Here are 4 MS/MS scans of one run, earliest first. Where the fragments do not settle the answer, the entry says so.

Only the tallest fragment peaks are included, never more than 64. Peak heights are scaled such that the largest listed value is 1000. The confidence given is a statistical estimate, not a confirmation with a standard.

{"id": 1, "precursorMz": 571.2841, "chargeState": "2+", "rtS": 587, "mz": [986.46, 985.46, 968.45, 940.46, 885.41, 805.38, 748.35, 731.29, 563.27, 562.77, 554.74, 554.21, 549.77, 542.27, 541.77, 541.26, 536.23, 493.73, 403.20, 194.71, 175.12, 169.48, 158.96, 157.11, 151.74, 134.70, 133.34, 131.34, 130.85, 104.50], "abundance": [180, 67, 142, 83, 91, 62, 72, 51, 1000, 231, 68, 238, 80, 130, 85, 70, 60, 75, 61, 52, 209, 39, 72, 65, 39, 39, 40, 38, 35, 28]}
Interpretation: not identified

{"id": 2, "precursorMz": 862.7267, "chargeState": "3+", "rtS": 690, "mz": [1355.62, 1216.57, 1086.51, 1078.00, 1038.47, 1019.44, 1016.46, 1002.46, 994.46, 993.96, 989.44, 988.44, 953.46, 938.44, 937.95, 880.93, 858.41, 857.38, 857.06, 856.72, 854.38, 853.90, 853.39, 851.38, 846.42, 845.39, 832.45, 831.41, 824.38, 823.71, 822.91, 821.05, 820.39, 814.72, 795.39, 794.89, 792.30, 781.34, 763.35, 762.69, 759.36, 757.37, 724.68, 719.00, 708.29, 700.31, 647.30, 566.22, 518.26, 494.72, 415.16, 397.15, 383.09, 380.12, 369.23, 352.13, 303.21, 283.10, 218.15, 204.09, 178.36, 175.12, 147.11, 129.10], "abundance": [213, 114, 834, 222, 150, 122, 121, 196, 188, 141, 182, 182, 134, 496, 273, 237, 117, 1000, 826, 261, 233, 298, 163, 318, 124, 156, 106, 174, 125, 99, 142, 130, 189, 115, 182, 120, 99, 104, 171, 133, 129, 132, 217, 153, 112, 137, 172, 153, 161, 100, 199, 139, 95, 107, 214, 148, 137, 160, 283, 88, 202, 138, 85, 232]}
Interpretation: EGNNPAENGDAKTDQAQKAEGAGDAK (prob. 90%)
Cleavages seen: 11 of 25
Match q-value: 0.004
Annotated peaks:
- y1-H2O, 129.10
- y1, 147.11
- y2, 218.15
- b3-H2O, 283.10
- b4-H2O, 397.15
- b4, 415.16
- y6, 518.26
- b6-NH3, 566.22
- y7, 647.30
- y8-H2O, 700.31
- y23^3+, 762.69
- y16^2+, 794.89
- y16^2+ 13C, 795.39
- y9, 846.42
- parent-H2O^3+, 856.72
- parent-NH3^3+, 857.06
- y18^2+, 880.93
- y19^2+, 937.95
- y20-NH3^2+, 993.96
- y20-NH3^2+ 13C, 994.46
- y20^2+, 1002.46
- y22-NH3^2+, 1078.00
- y22^2+, 1086.51

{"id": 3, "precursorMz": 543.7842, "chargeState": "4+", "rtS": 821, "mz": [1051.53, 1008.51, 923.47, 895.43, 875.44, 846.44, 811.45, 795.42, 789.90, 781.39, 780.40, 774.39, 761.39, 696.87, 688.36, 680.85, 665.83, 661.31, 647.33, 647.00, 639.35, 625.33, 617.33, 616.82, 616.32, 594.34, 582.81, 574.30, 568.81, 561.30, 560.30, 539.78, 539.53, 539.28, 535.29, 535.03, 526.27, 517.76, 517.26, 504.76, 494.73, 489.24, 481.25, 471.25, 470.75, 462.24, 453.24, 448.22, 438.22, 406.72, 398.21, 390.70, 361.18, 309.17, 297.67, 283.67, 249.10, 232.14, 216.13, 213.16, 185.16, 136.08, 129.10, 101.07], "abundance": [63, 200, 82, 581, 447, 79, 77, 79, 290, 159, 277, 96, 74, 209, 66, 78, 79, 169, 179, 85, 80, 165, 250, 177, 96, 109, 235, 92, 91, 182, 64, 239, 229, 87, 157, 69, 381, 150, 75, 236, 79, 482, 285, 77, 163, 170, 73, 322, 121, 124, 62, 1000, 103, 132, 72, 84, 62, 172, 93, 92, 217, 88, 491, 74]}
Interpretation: no confident match
Several fragments fit a peptide of similar m/z: SKQHLGGSQQLLNYKQEGR, 4+, precursor 543.54. Ions: b2 216.13, y2 232.14, y3 361.18, b4 481.25, y4 489.24, b5 594.34, y5 617.33, y6 780.40, b8 795.42, b9 923.47, b10 1051.53

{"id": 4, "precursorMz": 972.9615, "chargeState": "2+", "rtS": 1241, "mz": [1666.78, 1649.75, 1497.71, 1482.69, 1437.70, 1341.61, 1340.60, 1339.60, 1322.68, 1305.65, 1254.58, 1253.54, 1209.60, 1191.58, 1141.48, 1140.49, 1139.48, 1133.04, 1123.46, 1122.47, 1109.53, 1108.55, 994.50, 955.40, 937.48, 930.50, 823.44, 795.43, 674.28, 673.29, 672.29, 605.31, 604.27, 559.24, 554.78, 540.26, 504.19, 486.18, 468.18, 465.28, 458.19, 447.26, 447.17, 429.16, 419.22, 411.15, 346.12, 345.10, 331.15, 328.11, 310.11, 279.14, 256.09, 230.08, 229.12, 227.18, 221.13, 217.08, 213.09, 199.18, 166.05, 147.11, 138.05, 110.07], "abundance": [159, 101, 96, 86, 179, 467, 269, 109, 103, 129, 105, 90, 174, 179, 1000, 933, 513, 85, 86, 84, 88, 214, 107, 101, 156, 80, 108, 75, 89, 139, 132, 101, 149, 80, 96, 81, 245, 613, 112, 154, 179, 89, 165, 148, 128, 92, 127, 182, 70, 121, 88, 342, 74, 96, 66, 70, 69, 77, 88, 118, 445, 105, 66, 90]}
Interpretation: unassigned

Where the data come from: The biological source of the sample is Homo sapiens. Sample details: material: sperm; extract: acid-extracted protamines, gel bands of protamine 1 and 2. Proteins were cut into peptides with trypsin. Acquisition was done on Orbitrap Fusion Lumos.